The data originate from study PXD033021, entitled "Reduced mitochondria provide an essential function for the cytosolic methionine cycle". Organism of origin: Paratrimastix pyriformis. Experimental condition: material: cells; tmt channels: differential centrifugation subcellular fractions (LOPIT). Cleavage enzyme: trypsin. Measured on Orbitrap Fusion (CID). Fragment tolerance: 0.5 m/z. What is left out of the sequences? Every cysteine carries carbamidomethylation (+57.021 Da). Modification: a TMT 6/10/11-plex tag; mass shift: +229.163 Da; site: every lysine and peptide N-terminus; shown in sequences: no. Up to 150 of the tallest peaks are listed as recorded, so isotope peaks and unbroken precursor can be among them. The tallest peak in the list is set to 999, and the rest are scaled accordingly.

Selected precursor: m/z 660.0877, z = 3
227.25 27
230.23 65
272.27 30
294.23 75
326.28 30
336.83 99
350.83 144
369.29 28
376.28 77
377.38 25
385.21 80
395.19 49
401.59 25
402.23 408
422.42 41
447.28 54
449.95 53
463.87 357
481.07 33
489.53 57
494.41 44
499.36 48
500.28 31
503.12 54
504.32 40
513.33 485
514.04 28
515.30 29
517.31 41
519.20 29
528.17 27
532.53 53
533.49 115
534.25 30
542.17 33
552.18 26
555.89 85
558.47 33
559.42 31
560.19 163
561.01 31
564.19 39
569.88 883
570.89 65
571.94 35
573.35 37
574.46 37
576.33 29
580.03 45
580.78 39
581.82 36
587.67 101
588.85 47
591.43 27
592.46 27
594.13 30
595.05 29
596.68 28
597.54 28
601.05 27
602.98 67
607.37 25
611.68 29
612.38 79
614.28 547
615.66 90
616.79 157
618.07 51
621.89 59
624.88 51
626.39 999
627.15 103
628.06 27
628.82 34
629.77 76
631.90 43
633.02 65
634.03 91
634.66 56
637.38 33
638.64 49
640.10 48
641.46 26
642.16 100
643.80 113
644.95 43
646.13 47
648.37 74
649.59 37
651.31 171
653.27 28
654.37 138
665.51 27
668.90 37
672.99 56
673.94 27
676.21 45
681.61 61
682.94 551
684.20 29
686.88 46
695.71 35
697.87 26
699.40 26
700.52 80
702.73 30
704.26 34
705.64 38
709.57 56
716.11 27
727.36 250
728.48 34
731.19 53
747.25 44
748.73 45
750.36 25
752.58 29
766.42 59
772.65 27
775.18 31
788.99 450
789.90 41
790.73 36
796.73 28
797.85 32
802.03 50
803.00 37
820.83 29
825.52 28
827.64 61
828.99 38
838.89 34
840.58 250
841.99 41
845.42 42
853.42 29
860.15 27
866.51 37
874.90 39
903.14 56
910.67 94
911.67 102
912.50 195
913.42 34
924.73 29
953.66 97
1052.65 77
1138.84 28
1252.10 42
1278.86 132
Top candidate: KIPEVLLLPDLNR
Confidence in the match: almost certain, 99%
Modified residues: only the fixed ones | Calculated monoisotopic mass: 1977.2392 Da | Precursor error: +1.0 ppm | Matched intensity: 49% | Backbone bonds with an ion: 9 of 12 | From protein: Vacuolar protein sorting-associated protein 13 (PAPYR_157, A0ABQ8UWH6) | Residues: 4833-4845 | Protein's organism: Paratrimastix pyriformis | Order not shown by the fragments: P3-E4, L11-R13
Ion assignments:
  402.23 y3
  517.31 y4
  614.28 y5
  727.36 y6
  840.58 y7
  953.66 y8
  1052.65 y9
  1278.86 y11
  587.67 b1
  700.52 b2
  350.83 b2^2
  463.87 b4^2
  513.33 b5^2
  1138.84 b6
  569.88 b6^2
  626.39 b7^2
  682.94 b8^2
  788.99 b10^2
  654.37 precursor-18^3
  588.85 b1 isotope
  728.48 y6 isotope